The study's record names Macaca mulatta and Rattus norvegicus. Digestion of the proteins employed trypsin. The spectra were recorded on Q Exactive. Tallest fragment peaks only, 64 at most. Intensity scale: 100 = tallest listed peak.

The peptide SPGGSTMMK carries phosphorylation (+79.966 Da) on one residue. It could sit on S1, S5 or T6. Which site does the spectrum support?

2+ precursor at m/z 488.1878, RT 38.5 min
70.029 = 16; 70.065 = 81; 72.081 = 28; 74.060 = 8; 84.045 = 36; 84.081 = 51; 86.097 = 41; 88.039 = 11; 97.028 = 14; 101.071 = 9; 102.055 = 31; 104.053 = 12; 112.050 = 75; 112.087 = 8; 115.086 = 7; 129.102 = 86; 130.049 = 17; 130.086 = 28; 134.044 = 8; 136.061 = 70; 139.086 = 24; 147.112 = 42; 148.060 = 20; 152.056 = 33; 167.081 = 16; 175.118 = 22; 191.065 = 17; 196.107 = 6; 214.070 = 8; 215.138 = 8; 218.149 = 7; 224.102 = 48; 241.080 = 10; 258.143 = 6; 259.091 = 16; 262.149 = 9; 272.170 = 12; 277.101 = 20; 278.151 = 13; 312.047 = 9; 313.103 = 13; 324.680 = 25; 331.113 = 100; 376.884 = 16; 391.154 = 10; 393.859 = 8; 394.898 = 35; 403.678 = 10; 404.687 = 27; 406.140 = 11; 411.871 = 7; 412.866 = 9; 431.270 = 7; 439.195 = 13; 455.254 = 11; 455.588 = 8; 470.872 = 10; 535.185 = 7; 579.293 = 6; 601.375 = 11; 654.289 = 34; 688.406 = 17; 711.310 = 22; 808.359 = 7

The ions y8++ at 404.687, y6 at 654.289 and y7 at 711.310 fit S1 and not S5. Evidence: y8++ at 404.687, y6 at 654.289 and y7 at 711.310. Fits S1. Does not fit T6. The site of modification is S1; the peptide is S(ph)PGGSTMMK.

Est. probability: 99%
Explained peaks: 70.07 P immonium, 74.06 T immonium, 84.08 K-NH3 immonium, 104.05 M immonium, 129.10 y1-H2O, 130.09 y1-NH3, 147.11 y1, 167.08 b2-H3PO4, 224.10 b3-H3PO4, 278.15 y2, 404.69 y8++, 439.20 p-H3PO4++, 654.29 y6, 711.31 y7, 808.36 y8